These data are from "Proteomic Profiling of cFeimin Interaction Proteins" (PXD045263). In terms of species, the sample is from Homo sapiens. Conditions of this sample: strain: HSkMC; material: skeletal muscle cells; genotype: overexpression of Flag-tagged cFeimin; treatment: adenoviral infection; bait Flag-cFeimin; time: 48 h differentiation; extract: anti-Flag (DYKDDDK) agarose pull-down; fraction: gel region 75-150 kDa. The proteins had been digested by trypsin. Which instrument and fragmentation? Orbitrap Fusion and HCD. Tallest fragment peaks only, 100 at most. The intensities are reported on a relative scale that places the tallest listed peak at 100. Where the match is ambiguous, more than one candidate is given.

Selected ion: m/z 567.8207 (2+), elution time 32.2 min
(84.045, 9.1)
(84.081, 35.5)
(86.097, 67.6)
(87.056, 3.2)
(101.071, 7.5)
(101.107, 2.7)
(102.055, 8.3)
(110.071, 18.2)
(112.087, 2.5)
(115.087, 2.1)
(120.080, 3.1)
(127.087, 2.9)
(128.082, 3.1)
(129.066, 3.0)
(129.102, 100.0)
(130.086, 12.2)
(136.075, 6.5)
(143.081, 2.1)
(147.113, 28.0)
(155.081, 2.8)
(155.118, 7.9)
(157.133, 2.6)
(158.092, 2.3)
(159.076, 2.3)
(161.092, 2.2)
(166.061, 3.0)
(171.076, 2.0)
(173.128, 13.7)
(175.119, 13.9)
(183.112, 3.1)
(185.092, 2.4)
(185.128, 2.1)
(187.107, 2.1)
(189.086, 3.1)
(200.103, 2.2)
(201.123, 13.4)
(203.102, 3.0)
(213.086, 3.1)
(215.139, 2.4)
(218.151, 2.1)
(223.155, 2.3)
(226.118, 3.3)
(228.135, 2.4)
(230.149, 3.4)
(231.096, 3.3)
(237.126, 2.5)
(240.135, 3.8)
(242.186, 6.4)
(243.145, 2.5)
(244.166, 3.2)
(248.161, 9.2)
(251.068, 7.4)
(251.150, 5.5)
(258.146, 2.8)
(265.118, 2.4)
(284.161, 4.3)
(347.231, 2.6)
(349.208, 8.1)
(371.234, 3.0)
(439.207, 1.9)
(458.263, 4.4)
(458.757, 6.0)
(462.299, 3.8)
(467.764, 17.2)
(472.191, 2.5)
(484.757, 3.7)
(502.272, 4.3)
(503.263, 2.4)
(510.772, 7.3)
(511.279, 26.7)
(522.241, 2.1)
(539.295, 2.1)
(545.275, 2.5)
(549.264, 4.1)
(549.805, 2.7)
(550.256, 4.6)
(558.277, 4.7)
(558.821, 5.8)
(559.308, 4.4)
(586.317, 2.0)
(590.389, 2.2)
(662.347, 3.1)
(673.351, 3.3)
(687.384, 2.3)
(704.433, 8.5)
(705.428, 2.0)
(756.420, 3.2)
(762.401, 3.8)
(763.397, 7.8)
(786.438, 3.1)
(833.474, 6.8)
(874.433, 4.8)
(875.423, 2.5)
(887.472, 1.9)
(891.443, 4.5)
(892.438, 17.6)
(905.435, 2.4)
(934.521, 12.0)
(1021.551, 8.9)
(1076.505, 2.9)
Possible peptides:
1. LSTENKITTK - confident, 99%
Mods: none | Monoisotopic mass: 1133.6292 Da | Matched intensity: 62% | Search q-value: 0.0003 | Protein: Condensin complex subunit 2 (NCAPH, Q15003) | Location: 117-126 | Species: Homo sapiens | Precursor neutral mass: 1133.627 Da
Peak labels: Imm-E-H2O (84.045), Imm-K-NH3 (84.081), Imm-L/I (86.097), Imm-N (87.056), Imm-K (101.107), Imm-E (102.055), y1-H2O (129.102), y1-NH3 (130.086), y1 (147.113), a2 (173.128), b2-H2O (183.112), b2 (201.123), y2-H2O (230.149), y2 (248.161), b3-H2O (284.161), y3 (349.208), y8-H2O++ (458.757), y4 (462.299), y8++ (467.764), y9-H2O++ (502.272), y9++ (511.279), prec-H2O++ (558.821), prec-NH3++ (559.308), y5 (590.389), b6 (673.351), y6 (704.433), b7 (786.438), y7 (833.474), y8 (934.521), y9 (1021.551)